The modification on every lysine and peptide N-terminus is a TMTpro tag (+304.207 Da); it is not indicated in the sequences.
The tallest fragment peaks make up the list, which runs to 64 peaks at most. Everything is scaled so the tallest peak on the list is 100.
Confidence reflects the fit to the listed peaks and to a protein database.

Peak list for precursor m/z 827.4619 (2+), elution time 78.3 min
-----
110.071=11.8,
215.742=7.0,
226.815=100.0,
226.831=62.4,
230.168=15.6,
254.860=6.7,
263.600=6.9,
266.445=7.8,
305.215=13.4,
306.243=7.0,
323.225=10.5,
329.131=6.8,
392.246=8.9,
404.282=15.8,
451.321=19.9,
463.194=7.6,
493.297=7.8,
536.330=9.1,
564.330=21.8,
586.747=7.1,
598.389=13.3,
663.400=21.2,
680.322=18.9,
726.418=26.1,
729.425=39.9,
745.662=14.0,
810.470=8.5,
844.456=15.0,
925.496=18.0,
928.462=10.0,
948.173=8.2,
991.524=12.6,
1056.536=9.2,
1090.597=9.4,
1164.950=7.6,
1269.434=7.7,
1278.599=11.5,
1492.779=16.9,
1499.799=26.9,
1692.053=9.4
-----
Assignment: STAVFN[Deamidated]MFK (firm)
PTMs: deamidation on N6
Elemental formula: C64[13C]14H122N12[15N]4O20S
Monoisotopic mass: 1652.9093 Da
Mass error: -0.0 ppm
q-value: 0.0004
Assignments:
305.215: intact tag
392.246: b1
451.321: y1
493.297: b2
564.330: b3
598.389: y2
663.400: b4
729.425: y3
810.470: b5
844.456: y4
925.496: b6
991.524: y5
1056.536: b7
1090.597: y6

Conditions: The proteins had been digested by trypsin. Data acquired on Orbitrap Fusion Lumos.